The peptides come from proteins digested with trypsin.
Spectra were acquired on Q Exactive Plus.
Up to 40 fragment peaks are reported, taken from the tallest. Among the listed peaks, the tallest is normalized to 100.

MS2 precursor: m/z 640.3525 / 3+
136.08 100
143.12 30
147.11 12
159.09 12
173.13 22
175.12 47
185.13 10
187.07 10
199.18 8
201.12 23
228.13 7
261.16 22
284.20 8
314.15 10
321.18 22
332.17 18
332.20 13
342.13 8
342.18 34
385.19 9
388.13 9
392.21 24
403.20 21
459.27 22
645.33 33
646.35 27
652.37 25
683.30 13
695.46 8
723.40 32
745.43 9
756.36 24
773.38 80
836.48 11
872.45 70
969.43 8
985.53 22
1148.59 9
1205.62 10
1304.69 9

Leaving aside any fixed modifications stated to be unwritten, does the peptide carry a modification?
Yes, the peptide carries carbamidomethylation on E13.

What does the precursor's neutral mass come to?
1918.036 Da [(m/z − 1.00728) × 3].

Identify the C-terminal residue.
R, that is, arginine.

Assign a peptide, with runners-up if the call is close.
ISMLAVVGYLVQE(cam)NGIR [0.90]

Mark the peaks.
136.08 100 imm. Y
143.12 30 none
147.11 12 none
159.09 12 none
173.13 22 a2
175.12 47 y1
185.13 10 internal LA
187.07 10 none
199.18 8 none
201.12 23 b2
228.13 7 internal VQ
261.16 22 none
284.20 8 internal LAV
314.15 10 b3-H2O
321.18 22 none
332.17 18 b3
332.20 13 none
342.13 8 none
342.18 34 none
385.19 9 none
388.13 9 none
392.21 24 none
403.20 21 internal SMLA
459.27 22 y4
645.33 33 y5
646.35 27 none
652.37 25 none
683.30 13 none
695.46 8 none
723.40 32 none
745.43 9 none
756.36 24 y6-NH3
773.38 80 y6
836.48 11 none
872.45 70 y7
969.43 8 none
985.53 22 y8
1148.59 9 y9
1205.62 10 y10
1304.69 9 y11

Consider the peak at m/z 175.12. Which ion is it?
The peak at m/z 175.12 is assigned to y1, which represents the last residue (R), charge 1+.